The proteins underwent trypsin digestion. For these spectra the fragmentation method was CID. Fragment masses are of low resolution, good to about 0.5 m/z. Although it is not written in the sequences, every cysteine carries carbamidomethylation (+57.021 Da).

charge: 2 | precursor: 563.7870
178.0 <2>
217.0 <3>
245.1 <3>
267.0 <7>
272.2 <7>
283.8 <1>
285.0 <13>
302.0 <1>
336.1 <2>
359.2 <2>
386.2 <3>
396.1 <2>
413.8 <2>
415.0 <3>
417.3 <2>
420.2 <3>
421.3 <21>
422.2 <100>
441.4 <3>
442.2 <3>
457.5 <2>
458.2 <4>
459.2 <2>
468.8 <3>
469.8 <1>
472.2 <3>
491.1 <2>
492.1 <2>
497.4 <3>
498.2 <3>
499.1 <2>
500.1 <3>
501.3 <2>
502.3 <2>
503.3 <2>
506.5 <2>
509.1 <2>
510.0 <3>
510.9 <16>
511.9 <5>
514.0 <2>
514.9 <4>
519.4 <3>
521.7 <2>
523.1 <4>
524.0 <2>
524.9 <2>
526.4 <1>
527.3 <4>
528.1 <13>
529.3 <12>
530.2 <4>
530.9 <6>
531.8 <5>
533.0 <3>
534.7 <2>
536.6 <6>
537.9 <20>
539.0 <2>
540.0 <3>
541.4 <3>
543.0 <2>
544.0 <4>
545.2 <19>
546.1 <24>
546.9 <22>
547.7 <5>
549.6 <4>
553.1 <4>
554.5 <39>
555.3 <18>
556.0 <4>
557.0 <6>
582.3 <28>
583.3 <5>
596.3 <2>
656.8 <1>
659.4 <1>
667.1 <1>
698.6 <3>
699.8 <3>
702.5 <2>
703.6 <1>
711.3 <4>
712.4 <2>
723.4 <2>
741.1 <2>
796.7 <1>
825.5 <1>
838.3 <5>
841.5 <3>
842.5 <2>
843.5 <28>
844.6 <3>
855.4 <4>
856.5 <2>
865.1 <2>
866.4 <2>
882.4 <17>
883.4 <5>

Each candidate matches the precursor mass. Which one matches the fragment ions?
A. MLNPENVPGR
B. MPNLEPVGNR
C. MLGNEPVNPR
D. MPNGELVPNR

C
Number of matched b and y ions: 7 for A, 3 for B, 13 for C and 5 for D.

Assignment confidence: secure, 99%
Interpreted peaks: 272.2: y2; 386.2: y3; 582.3: y5; 711.3: y6; 882.4: y8; 245.1: b2; 545.2: b5; 855.4: b8; 527.3: b5-H2O; 528.1: b5-NH3; 838.3: b8-NH3; 217.0: a2; 554.5: parent-H2O++; 583.3: y5 isotope; 712.4: y6 isotope; 856.5: b8 isotope; 883.4: y8 isotope